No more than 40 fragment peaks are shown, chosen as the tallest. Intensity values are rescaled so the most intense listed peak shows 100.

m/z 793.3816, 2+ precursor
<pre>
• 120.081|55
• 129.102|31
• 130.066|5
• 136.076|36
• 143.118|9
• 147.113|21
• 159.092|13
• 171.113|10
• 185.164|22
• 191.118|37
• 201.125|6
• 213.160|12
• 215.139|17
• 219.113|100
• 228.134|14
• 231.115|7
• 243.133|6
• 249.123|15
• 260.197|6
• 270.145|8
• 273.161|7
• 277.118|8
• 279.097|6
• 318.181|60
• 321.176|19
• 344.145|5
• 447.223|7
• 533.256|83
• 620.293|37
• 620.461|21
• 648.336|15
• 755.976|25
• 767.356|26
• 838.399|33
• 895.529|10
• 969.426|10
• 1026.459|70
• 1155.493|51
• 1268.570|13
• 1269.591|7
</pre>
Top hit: AFVIEGMAFSPDSSK (99%)
Calculated mass: 1584.7494 Da; Matched intensity: 75%; Cleavages seen: 11 of 14; Taxon: Trypanosoma brucei
Annotation:
<pre>
• 120.081|55 <immonium F>
• 129.102|31 <y1-H2O>
• 130.066|5 <unknown>
• 136.076|36 <unknown>
• 143.118|9 <unknown>
• 147.113|21 <y1>
• 159.092|13 <unknown>
• 171.113|10 <unknown>
• 185.164|22 <int. VI-CO>
• 191.118|37 <a2>
• 201.125|6 <unknown>
• 213.160|12 <int. VI>
• 215.139|17 <int. IE-CO>
• 219.113|100 <b2>
• 228.134|14 <unknown>
• 231.115|7 <unknown>
• 243.133|6 <int. IE>
• 249.123|15 <unknown>
• 260.197|6 <unknown>
• 270.145|8 <unknown>
• 273.161|7 <unknown>
• 277.118|8 <unknown>
• 279.097|6 <unknown>
• 318.181|60 <b3>
• 321.176|19 <y3>
• 344.145|5 <unknown>
• 447.223|7 <unknown>
• 533.256|83 <y5>
• 620.293|37 <y6>
• 620.461|21 <unknown>
• 648.336|15 <unknown>
• 755.976|25 <unknown>
• 767.356|26 <y7>
• 838.399|33 <y8>
• 895.529|10 <unknown>
• 969.426|10 <y9>
• 1026.459|70 <y10>
• 1155.493|51 <y11>
• 1268.570|13 <y12>
• 1269.591|7 <unknown>
</pre>

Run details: Species of origin: Trypanosoma brucei. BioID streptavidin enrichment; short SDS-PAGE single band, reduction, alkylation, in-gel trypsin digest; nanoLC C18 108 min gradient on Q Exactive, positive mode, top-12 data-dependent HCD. The sample: material: cells; time: bloodstream form. enzyme=trypsin. The instrument used was Q Exactive. Fragment peaks have been charge-reduced to 1+ wherever their charge could be determined.